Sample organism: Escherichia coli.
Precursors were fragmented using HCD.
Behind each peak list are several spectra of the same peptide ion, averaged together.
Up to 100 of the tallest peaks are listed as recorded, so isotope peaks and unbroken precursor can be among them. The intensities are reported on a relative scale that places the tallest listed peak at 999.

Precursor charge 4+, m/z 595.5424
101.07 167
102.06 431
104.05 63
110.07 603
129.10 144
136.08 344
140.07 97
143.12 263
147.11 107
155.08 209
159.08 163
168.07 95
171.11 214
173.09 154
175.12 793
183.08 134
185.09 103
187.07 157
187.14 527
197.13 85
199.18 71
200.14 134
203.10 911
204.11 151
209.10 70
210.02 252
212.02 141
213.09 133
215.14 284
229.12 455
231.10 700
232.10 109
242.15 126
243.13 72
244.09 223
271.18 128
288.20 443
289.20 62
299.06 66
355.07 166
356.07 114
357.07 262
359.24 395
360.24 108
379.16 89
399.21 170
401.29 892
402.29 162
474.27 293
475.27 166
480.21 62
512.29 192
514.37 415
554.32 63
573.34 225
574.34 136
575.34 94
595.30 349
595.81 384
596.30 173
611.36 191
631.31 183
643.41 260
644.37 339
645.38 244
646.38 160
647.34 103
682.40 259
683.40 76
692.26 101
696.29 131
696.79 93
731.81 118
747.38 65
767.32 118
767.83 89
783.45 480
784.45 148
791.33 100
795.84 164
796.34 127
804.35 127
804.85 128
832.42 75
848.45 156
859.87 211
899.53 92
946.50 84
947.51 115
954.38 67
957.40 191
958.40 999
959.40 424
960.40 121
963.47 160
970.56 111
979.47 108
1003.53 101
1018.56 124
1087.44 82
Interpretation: EAEQDHVYYHHAAGQEIILR
P(correct): 0.90
PTMs: none | Calculated monoisotopic mass: 2378.1404 Da | Backbone bonds with an ion: 8 of 19 | From protein: Maltodextrin glucosidase (malZ, P21517) | Protein's organism: Escherichia coli | Order not fixed by the main ion series: E1-H10, A13-Q15
Ion assignments: 401.29 y3; 175.12 y1; 110.07 Imm-H; 288.20 y2; 102.06 a1; 514.37 y4; 136.08 Imm-Y; 643.41 y5; 859.87 b15-H2O^2+; 101.07 Imm-Q; 795.84 b14-H2O^2+; 402.29 y3 isotope; 173.09 a2; 183.08 b2-H2O; 696.29 b11-H2O^2+; 271.18 y2-NH3; 796.34 b14-H2O^2+ isotope; 731.81 b12-H2O^2+; 767.32 b13-H2O^2+; 970.56 y9; 692.26 b6-H2O; 791.33 b7-H2O; 696.79 b11-H2O^2+ isotope; 899.53 y8; 767.83 b13-H2O^2+ isotope; 954.38 b8-H2O; 554.32 y10^2+; 289.20 y2 isotope